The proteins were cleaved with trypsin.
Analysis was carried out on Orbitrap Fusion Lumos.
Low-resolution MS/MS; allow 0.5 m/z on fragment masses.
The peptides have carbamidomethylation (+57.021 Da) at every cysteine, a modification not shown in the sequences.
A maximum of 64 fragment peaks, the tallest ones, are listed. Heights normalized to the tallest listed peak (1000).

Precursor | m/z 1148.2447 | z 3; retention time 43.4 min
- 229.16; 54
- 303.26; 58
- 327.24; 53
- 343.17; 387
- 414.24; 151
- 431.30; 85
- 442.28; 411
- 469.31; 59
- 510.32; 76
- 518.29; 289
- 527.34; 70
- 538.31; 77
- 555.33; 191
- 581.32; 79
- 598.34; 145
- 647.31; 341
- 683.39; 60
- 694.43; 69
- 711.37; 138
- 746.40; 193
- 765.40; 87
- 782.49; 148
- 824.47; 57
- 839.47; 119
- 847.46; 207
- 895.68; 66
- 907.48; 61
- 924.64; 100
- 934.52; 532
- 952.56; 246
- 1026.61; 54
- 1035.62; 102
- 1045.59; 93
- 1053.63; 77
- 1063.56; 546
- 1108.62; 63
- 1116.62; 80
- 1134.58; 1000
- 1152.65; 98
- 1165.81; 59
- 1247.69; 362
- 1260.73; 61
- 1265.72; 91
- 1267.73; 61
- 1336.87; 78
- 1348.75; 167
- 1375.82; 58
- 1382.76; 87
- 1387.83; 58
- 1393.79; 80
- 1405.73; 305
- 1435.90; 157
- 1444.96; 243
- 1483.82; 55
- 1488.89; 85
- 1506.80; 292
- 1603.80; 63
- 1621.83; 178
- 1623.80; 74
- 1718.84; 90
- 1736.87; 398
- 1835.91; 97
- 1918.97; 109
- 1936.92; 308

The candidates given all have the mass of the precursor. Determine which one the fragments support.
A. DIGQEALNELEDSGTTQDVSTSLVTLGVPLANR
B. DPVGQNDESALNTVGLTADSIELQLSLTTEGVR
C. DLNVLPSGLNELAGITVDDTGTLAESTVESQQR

Best fit: C

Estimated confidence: 0.99
Identified fragments: y2 = 303.26, y3 = 431.30, y4 = 518.29, y5 = 647.31, y6 = 746.40, y7 = 847.46, y8 = 934.52, y9 = 1063.56, y10 = 1134.58, y11 = 1247.69, y12 = 1348.75, y13 = 1405.73, y15 = 1621.83, y16 = 1736.87, y17 = 1835.91, y18 = 1936.92, y24(2+) = 1267.73, y28(2+) = 1444.96, b2 = 229.16, b3 = 343.17, b4 = 442.28, b5 = 555.33, b11 = 1152.65, b12 = 1265.72, b13 = 1336.87, b14 = 1393.79, y10-H2O = 1116.62, y15-H2O = 1603.80, y16-H2O = 1718.84, y28-H2O(2+) = 1435.90, b5-NH3 = 538.31, b14-H2O = 1375.82, b15-H2O = 1488.89, a5 = 527.34, a7 = 711.37, y3-NH3 or a4 = 414.24, b19-H2O or y18-H2O = 1918.97